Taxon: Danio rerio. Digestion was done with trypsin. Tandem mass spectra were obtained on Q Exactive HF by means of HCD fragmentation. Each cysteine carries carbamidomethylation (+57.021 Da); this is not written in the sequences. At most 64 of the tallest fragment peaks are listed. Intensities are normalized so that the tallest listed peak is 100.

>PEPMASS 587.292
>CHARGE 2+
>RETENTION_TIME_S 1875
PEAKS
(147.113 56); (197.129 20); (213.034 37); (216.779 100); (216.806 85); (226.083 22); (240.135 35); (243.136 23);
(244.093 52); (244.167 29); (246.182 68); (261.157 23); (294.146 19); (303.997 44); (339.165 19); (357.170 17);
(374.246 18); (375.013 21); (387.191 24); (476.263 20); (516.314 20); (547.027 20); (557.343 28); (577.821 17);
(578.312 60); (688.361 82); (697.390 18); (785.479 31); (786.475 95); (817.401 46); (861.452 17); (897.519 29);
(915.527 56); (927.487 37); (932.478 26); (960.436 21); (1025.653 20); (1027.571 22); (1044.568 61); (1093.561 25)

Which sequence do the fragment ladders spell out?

With m/z 587.292 and charge 2+, the precursor has a neutral mass of 1172.569 Da.

Beginning at water plus a proton (19.018), read the y ions from the C-terminus:
y1 147.113: +128.095 = K
y2 261.157: +114.044 = N
y3 374.246: +113.089 = L/I
y5 516.314: +142.068 = tentatively A + A
y7 688.361: +172.047 = a gap, perhaps D + G
y8 817.401: +129.040 = E
MH+ exceeds the last y ion by 356.18, corresponding to an unassigned stretch

Reading the b ions from the N-terminus, with a proton (1.007) as the start:
b2 244.093: +243.086 = a gap, perhaps D + Q, or E + N, or G + W
b3 357.170: +113.077 = L/I

These singly charged ions give only part of the sequence: [243.086]LE[172.047][142.068]LNK. L is written for L/I.

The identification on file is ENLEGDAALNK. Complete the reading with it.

EN accounts for the 243.086 gap (calc. 243.086).
GD accounts for the 172.047 gap (calc. 172.048).
AA accounts for the 142.068 gap (calc. 142.074).
The peptide's calculated mass is 1172.567 Da.

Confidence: 99%
Explained peaks:
| m/z | ion |
|---|---|
| 147.113 | y1 |
| 226.083 | b2-18 |
| 244.093 | b2 |
| 261.157 | y2 |
| 339.165 | b3-18 |
| 357.170 | b3 |
| 374.246 | y3 |
| 516.314 | y5 |
| 688.361 | y7 |
| 817.401 | y8 |